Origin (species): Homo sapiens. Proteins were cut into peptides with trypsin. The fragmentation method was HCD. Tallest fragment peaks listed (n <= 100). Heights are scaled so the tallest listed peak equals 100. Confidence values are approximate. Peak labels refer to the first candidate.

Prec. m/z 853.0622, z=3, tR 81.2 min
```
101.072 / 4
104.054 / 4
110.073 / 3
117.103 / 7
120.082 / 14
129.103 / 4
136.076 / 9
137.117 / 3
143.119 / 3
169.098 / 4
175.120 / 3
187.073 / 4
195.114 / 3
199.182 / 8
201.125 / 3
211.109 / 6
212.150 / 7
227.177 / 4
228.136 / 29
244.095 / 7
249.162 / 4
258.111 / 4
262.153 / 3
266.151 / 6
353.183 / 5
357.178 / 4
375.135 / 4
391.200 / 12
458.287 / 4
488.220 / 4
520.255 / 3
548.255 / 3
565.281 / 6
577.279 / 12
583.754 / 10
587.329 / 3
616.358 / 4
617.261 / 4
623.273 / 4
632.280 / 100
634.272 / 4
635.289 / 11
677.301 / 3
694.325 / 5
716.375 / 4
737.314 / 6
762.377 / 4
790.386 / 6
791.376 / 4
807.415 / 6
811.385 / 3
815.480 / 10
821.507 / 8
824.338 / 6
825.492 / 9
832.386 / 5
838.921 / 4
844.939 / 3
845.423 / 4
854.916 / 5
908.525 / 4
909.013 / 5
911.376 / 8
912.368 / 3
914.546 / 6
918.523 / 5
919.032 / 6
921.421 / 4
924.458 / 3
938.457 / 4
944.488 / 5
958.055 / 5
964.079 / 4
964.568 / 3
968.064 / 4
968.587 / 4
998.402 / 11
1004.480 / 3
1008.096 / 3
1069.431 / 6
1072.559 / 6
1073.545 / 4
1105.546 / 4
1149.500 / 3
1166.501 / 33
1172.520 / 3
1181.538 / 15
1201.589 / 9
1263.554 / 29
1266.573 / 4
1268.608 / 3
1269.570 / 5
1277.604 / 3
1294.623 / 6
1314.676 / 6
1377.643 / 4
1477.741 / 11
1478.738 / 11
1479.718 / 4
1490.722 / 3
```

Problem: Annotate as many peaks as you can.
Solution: 101.072: immonium Q, 104.054: immonium M, 120.082: immonium F, 169.098: internal PA, 175.120: y1, 195.114: internal PP, 244.095: internal QD, 262.153: y2, 266.151: internal PPA, 353.183: internal PPAS, 357.178: internal QDL, 375.135: internal MQD, 488.220: internal LMQD, 548.255: b5-NH3, 565.281: b5, 577.279: y5, 583.754: y11++, 623.273: y12-H2O++, 632.280: y12++, 677.301: b6-NH3, 694.325: b6, 737.314: y6, 790.386: b7-NH3, 807.415: b7, 824.338: y7, 911.376: y8, 921.421: b8-NH3, 938.457: b8, 998.402: y9, 1166.501: y11, 1181.538: b10, 1263.554: y12, 1277.604: b11-NH3, 1294.623: b11

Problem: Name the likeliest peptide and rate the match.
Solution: FFGNVELMQDLPPASSSC[+57.0215]PSMSR (prob. 99%)